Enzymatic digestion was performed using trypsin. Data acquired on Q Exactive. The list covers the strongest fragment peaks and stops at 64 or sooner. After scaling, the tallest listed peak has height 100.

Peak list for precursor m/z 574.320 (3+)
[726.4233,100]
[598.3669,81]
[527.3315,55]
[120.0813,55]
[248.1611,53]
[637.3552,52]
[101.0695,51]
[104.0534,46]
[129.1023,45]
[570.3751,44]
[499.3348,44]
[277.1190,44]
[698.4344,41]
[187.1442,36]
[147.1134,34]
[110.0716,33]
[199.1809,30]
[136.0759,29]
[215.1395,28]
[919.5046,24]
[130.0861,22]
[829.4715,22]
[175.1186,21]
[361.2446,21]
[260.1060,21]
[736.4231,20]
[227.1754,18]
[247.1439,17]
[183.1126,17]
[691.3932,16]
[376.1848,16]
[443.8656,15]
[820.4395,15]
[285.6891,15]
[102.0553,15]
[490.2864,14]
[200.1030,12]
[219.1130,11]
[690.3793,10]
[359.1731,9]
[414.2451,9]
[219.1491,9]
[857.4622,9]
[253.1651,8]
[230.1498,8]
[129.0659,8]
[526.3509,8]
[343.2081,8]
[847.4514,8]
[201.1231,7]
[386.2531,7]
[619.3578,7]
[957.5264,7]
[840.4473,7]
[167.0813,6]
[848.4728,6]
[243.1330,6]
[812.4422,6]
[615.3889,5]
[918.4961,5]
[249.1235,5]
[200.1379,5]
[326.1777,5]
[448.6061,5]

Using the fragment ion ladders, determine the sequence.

From precursor m/z 574.320 and charge 3+, the neutral mass comes to 1719.938 Da.

y ladder, starting at 19.018 for water plus a proton, read from the C-terminus:
y1 147.1134: +128.0956 = K
y2 248.1611: +101.0477 = T
y3 361.2446: +113.0835 = L/I
y4 490.2864: +129.0418 = E
y5 637.3552: +147.0688 = F
y6 736.4231: +99.0679 = V
Subtracting the last y ion from MH+: 984.52 = a stretch of undetermined residues

b ladder, starting at 1.007 for a proton, read from the N-terminus:
b ion 414.2451: +413.2378 = a stretch of undetermined residues
b ion 527.3315: +113.0864 = L/I
b ion 598.3669: +71.0354 = A
b ion 726.4233: +128.0564 = Q
b ion 857.4622: +131.0389 = M

Across the two ladders, b 857.4622 to the complement of y 736.4231: 128.07 = Q

Putting the steps together: <413.2378>LAQMQVFELTK. This is not a full sequence. Each L may be isoleucine.

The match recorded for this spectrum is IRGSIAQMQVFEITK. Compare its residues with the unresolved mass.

IRGS accounts for the 413.2378 gap (calc. 413.239).
Whole peptide: calculated 1719.934 Da, measured 1719.938.

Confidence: 99%
Peak annotations: 147.1134 [y1]; 248.1611 [y2]; 361.2446 [y3]; 490.2864 [y4]; 637.3552 [y5]; 736.4231 [y6]; 414.2451 [b4]; 527.3315 [b5]; 598.3669 [b6]; 726.4233 [b7]; 857.4622 [b8]; 129.1023 [y1-H2O]; 130.0861 [y1-NH3]; 230.1498 [y2-H2O]; 847.4514 [y7-NH3]; 253.1651 [b2-NH3]; 840.4473 [b8-NH3]; 386.2531 [a4]; 499.3348 [a5]; 570.3751 [a6]; 698.4344 [a7]; 829.4715 [a8]; 183.1126 [SI-H2O internal]; 187.1442 [IT-CO internal]; 200.1030 [AQ internal]; 201.1231 [SI internal]; 215.1395 [IT internal]; 219.1491 [VF-CO internal]; 243.1330 [EI internal]; 247.1439 [VF internal]; 249.1235 [FE-CO internal]; 260.1060 [QM internal]; 277.1190 [FE internal]; 359.1731 [MQV internal]; 376.1848 [VFE internal]; 101.0695 [Q immonium]; 102.0553 [E immonium]; 104.0534 [M immonium]; 120.0813 [F immonium]